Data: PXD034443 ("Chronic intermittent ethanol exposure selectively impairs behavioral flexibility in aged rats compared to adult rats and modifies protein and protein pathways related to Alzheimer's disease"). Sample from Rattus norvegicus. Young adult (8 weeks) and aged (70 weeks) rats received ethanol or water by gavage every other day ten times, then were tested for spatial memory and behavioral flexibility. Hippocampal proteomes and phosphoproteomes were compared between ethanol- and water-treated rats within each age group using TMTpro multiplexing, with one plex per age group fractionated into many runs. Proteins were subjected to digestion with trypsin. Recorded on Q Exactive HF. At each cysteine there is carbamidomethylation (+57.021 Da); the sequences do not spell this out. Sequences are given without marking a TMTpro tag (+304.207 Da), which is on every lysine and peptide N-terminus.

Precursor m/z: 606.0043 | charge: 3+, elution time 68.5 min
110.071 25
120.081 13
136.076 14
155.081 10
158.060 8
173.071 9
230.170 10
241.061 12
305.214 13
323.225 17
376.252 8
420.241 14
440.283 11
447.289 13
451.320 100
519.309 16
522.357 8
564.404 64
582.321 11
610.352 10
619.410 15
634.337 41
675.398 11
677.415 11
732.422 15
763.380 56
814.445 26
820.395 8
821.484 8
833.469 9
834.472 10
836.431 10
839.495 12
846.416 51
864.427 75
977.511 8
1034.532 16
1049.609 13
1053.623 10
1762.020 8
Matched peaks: 451.32 (y1) | 564.40 (y2) | 839.50 (y4) | 1053.62 (y6) | 420.24 (b1) | 519.31 (b2) | 634.34 (b3) | 763.38 (b4) | 864.43 (b5) | 977.51 (b6) | 1034.53 (b7) | 821.48 (y4-H2O) | 846.42 (b5-H2O) | 836.43 (a5) | 305.21 (intact tag)
Interpretation: DVDETIGW(+31.99)IK
Probability: 0.90
Modifications: dioxidation on W8
Theoretical neutral mass: 1814.9911 Da
Intensity explained: 62%
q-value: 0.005